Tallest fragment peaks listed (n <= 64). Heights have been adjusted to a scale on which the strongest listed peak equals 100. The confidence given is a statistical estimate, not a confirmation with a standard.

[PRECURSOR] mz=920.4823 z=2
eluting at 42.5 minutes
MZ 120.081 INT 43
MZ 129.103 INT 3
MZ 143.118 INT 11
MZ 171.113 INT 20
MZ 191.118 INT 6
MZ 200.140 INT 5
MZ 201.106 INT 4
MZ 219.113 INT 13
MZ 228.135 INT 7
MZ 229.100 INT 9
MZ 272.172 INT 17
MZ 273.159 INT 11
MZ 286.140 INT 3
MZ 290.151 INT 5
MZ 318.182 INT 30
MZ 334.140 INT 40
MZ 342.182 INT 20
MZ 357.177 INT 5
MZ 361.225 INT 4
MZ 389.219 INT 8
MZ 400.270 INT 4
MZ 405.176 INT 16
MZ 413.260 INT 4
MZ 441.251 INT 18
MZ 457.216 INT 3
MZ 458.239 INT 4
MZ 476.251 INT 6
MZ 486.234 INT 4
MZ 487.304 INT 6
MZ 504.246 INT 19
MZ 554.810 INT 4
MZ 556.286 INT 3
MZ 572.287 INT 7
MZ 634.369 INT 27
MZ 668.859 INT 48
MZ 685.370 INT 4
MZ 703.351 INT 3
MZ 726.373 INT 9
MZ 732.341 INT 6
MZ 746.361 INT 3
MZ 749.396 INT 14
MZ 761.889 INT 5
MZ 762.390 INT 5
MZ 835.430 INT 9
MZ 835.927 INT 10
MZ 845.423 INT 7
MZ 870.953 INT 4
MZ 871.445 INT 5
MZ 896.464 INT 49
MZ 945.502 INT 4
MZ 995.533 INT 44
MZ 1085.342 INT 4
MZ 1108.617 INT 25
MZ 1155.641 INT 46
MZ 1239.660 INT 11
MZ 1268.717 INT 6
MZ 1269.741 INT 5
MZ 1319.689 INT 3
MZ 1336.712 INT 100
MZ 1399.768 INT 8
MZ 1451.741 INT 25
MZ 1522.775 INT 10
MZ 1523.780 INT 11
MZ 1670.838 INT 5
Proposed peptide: VAFADPMLVFDFSKPR (prob. 0.99)
Modifications: none
Chemical formula: C87H130N20O22S
Precursor error: +6.0 ppm
Share of listed intensity explained: 81%
Backbone bonds with an ion: 13 of 15
Taxon: Methanococcus maripaludis
Measured neutral mass: 1838.950 Da
Ion assignments:
| m/z | ion |
|---|---|
| 120.08 | imm(F) |
| 143.12 | a2 |
| 171.11 | b2 |
| 191.12 | int. AF-28 |
| 201.11 | int. PM-28 |
| 219.11 | int. AF |
| 229.10 | int. PM |
| 272.17 | y2 |
| 290.15 | int. AFA |
| 318.18 | b3 |
| 334.14 | int. FAD |
| 361.23 | a4 |
| 389.22 | b4 |
| 400.27 | y3 |
| 405.18 | int. AFAD |
| 441.25 | int. PMLV |
| 457.22 | int. DPML |
| 476.25 | a5 |
| 486.23 | b5-18 |
| 487.30 | y4 |
| 504.25 | b5 |
| 554.81 | y9(2+) |
| 634.37 | y5 |
| 668.86 | y11(2+) |
| 703.35 | int. PMLVFD |
| 726.37 | y12(2+) |
| 732.34 | b7 |
| 749.40 | y6 |
| 761.89 | y13(2+) |
| 762.39 | y13(2+) iso1 |
| 835.43 | y14(2+) |
| 835.93 | y14(2+) iso1 |
| 845.42 | b8 |
| 896.46 | y7 |
| 995.53 | y8 |
| 1108.62 | y9 |
| 1239.66 | y10 |
| 1319.69 | y11-17 |
| 1336.71 | y11 |
| 1451.74 | y12 |
| 1522.78 | y13 |
| 1523.78 | y13 iso1 |
Further peaks fit a co-eluting peptide: NINVMIPLVTNVDEIR (2+, m/z 920.51): b2 228.14, b5 572.29, b6 685.37, y8 945.50, y10 1155.64, y11 1268.72, y12 1399.77

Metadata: The study covers Nitratidesulfovibrio vulgaris str. Hildenborough and Methanococcus maripaludis S2. Recorded for this sample: treatment: monoculture; material: whole cells; medium: CCMA medium, anaerobic, 37 °C; time: stationary phase. Digestion enzyme: trypsin. Fragmentation: HCD; instrument: Orbitrap Exploris 480.